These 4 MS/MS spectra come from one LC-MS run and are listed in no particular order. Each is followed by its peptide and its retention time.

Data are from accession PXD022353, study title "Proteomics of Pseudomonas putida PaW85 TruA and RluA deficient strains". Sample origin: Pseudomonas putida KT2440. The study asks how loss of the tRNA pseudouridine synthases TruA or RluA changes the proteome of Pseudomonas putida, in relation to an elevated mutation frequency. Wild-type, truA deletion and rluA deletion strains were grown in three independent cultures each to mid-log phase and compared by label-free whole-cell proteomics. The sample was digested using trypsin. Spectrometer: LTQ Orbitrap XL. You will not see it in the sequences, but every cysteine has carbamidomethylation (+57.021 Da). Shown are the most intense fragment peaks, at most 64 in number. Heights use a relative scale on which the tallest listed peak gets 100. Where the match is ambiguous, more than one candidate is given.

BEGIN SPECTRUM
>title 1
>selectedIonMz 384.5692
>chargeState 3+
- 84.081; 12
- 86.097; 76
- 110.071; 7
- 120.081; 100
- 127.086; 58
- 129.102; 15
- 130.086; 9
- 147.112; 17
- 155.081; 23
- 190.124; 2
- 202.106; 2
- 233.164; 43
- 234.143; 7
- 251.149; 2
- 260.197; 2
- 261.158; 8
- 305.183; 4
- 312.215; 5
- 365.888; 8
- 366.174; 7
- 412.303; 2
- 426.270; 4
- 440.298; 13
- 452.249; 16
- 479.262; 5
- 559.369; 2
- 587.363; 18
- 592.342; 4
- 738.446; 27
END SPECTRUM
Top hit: RLGLFIFASK (0.99)
Fragment ions: 84.081 -> immonium K-NH3 | 86.097 -> immonium L/I | 120.081 -> immonium F | 127.086 -> b2-NH3++ | 129.102 -> y1-H2O | 130.086 -> y1-NH3 | 147.112 -> y1 | 233.164 -> internal-LF-CO | 234.143 -> y2 | 261.158 -> internal-LF | 305.183 -> y3 | 412.303 -> a4 | 440.298 -> b4 | 452.249 -> y4 | 479.262 -> internal-FIFA | 559.369 -> a5 | 587.363 -> b5
RT (min): 175.2

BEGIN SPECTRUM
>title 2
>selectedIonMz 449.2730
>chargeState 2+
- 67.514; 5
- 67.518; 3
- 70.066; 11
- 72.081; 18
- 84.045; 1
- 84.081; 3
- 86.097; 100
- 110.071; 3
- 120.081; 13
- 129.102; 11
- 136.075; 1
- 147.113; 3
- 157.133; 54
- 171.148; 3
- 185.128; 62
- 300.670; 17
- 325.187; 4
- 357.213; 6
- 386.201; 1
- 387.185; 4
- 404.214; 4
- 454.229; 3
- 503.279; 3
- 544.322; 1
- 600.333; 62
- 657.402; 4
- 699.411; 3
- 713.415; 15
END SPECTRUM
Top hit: ALLPVQEK (0.99)
Fragment ions: 70.066 -> immonium P | 72.081 -> immonium V | 84.045 -> immonium E-H2O | 84.081 -> immonium K-NH3 | 86.097 -> immonium L/I | 129.102 -> y1-H2O | 147.113 -> y1 | 157.133 -> a2 | 185.128 -> b2 | 300.670 -> y5++ | 325.187 -> internal-PVQ | 357.213 -> y6++ | 386.201 -> y3-H2O | 387.185 -> y3-NH3 | 404.214 -> y3 | 454.229 -> internal-PVQE | 503.279 -> y4 | 600.333 -> y5 | 713.415 -> y6
RT (min): 84.9

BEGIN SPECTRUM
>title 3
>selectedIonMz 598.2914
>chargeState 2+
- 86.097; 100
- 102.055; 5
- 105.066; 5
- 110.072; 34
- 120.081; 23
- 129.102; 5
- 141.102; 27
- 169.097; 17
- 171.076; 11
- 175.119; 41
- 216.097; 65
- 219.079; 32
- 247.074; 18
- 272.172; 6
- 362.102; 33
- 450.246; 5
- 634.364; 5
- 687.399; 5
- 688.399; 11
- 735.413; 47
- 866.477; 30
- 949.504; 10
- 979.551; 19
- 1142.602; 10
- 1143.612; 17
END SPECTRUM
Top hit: DMDVTALGFAR (0.99)
Fragment ions: 86.097 -> immonium L/I | 120.081 -> immonium F | 175.119 -> y1 | 219.079 -> a2 | 247.074 -> b2 | 362.102 -> b3 | 450.246 -> y4 | 634.364 -> y6 | 735.413 -> y7 | 949.504 -> y9
RT (min): 160.4

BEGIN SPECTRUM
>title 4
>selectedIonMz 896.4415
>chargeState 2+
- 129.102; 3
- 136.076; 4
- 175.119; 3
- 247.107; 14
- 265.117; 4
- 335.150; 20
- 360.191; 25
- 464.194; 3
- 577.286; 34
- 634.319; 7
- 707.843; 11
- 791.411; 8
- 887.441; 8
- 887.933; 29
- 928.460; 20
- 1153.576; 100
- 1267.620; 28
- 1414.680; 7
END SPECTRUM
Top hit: YTLFNPQHTLIECR (0.99)
Fragment ions: 136.076 -> immonium Y | 175.119 -> y1 | 247.107 -> b2-H2O | 265.117 -> b2 | 335.150 -> y2 | 360.191 -> b3-H2O | 464.194 -> y3 | 577.286 -> y4 | 634.319 -> y10++ | 707.843 -> y11++ | 791.411 -> y6 | 887.441 -> p-H2O++ | 887.933 -> p-NH3++ | 928.460 -> y7 | 1153.576 -> y9 | 1267.620 -> y10 | 1414.680 -> y11
RT (min): 148.3